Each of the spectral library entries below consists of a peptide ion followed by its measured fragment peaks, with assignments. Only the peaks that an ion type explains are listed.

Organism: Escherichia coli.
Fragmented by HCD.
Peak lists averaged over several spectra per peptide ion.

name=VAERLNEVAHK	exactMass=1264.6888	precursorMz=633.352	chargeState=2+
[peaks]
110.072  999 "imm(H)"
129.102  360 "y(1)-H2O"
130.086  133 "y(1)-NH3"
143.118  34 "a(2)"
147.113  299 "y(1)"
171.113  35 "b(2)"
181.108  54 "AH-CO internal"
209.103  110 "AH internal"
266.161  228 "y(2)-H2O"
284.172  276 "y(2)"
355.209  112 "y(3)"
406.716  38 "b(7)++"
454.277  72 "y(4)"
456.254  47 "b(4)"
483.776  35 "y(8)++"
560.299  123 "b(10)++"
624.347  256 "precursor-H2O++"
683.381  31 "b(6)"
883.487  37 "a(8)"
911.495  169 "b(8)"
954.537  150 "a(9)"
982.532  729 "b(9)"
1119.589  103 "b(10)"
$$$$
Probability correct: 99%

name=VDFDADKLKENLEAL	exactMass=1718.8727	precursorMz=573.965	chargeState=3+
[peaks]
102.055  128 "imm(E)"
120.081  768 "imm(F)"
132.102  999 "y(1)"
187.107  442 "a(2)"
200.139  97 "NL-CO internal"
201.087  45 "EA internal"
203.139  550 "y(2)"
215.102  553 "b(2)"
215.138  35 "LE-CO internal"
228.134  74 "NL internal"
243.133  64 "LE internal"
244.092  60 "EN internal"
244.128  41 "DK internal"
302.098  31 "DAD internal"
314.171  56 "y(3)-H2O"
334.140  47 "FDA internal"
378.129  202 "DFD internal"
477.198  57 "b(4)"
753.393  48 "y(13)++"
798.435  35 "y(7)-H2O"
799.432  36 "y(7)-H2O iso1"
816.450  36 "y(7)"
904.436  47 "b(8)"
912.513  61 "y(8)-NH3"
$$$$
Probability correct: 99%